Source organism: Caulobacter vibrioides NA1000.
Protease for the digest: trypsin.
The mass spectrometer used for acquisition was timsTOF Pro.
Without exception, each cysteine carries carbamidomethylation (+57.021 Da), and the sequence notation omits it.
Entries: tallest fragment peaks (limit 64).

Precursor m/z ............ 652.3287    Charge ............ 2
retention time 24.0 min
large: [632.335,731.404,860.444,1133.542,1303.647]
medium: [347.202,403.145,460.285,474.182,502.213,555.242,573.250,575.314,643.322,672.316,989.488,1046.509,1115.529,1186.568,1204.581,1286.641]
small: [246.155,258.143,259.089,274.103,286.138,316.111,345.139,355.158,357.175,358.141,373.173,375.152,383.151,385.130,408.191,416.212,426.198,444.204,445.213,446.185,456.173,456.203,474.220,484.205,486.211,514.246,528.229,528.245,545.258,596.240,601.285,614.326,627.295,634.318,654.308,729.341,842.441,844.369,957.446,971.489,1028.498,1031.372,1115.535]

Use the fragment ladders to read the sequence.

The uncharged mass of the precursor at m/z 652.3287 (2+) is 1302.643 Da.

From a start of water plus a proton (19.018), the y ions read from the C-terminal end:
y2 246.155: +227.137 = perhaps A + R, or L/I + N, or Q + V (order unknown)
y3 347.202: +101.047 = T
y4 460.285: +113.083 = L/I
y5 575.314: +115.029 = D
y6 632.335: +57.021 = G
y7 731.404: +99.069 = V
y8 860.444: +129.040 = E
y9 989.488: +129.044 = E
y10 1046.509: +57.021 = G
y11 1133.542: +87.033 = S
y12 1204.581: +71.039 = A
How far from the last y ion to MH+? 99.07 = V

In the b series, reading runs from the N-terminus and begins at a proton (1.007):
b 258.143: +257.136 = perhaps A + W, or E + K, or R + T (order unknown)
b 444.204: +186.061 = perhaps W, or A + D, or E + G (order unknown)
b 573.250: +129.046 = E
b 672.316: +99.066 = V
b 729.341: +57.025 = G
b 844.369: +115.028 = D
b 957.446: +113.077 = L/I
What remains between the final b ion and the whole peptide (MH+, less water)? 328.19 = unidentified residues

Partial sequence: VASGEEVGDLT[gap 227.137]. Any L could be I.

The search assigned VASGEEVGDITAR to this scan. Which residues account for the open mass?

AR weighs 227.138, for the gap of 227.137.
Calculated mass 1302.642 Da; observed 1302.643 Da.

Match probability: 0.99
Interpreted peaks: 246.155 y2 | 258.143 b3 | 274.103 internal SGE | 286.138 internal EVG | 316.111 internal GEE | 345.139 internal ASGE | 347.202 y3 | 403.145 internal SGEE | 416.212 a5 | 426.198 b5-H2O | 444.204 b5 | 460.285 y4 | 545.258 a6 | 555.242 b6-H2O | 573.250 b6 | 575.314 y5 | 614.326 y6-H2O | 632.335 y6 | 643.322 p-H2O++ | 654.308 b7-H2O | 672.316 b7 | 729.341 b8 | 731.404 y7 | 842.441 y8-H2O | 844.369 b9 | 860.444 y8 | 957.446 b10 | 971.489 y9-H2O | 989.488 y9 | 1028.498 y10-H2O | 1046.509 y10 | 1115.535 y11-H2O | 1133.542 y11 | 1186.568 y12-H2O | 1204.581 y12 | 1303.647 p